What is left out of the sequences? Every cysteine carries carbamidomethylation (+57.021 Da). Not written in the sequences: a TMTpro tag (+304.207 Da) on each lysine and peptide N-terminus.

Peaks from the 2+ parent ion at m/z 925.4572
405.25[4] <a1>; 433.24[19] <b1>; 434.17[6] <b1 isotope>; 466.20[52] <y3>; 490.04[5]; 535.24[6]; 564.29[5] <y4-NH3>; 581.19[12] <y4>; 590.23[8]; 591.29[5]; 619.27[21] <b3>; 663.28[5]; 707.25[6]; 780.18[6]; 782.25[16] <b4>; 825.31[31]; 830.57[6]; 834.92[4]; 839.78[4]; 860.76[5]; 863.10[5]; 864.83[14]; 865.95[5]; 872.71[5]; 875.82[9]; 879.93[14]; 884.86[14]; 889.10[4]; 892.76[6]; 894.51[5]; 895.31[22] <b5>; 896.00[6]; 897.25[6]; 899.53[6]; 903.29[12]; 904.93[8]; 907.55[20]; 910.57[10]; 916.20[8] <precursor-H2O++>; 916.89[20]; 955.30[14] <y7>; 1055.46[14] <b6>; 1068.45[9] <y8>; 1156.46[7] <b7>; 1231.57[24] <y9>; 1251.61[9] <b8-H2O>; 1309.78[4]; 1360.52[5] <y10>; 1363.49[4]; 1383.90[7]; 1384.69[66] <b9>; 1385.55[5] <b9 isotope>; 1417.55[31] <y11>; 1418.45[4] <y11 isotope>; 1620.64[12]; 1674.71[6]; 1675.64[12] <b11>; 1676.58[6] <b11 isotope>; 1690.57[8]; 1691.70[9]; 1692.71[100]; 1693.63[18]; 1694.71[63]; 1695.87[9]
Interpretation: QGEYICTLDYQR
Certainty: confident, 99%
Formula: C74[13C]7H125N19[15N]2O26S
Mass error: -0.1 ppm
Explained intensity: 43%
Backbone bonds with an ion: 10 of 11
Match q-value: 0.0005
Stretches of unproven order: Y10-Q11

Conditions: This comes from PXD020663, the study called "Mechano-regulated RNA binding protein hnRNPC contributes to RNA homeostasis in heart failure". Origin (species): Homo sapiens. The digestion used trypsin. Fragmentation was carried out by CID, with Orbitrap Fusion Lumos as the instrument. Fragments were measured at unit resolution, so match them within 0.5 m/z.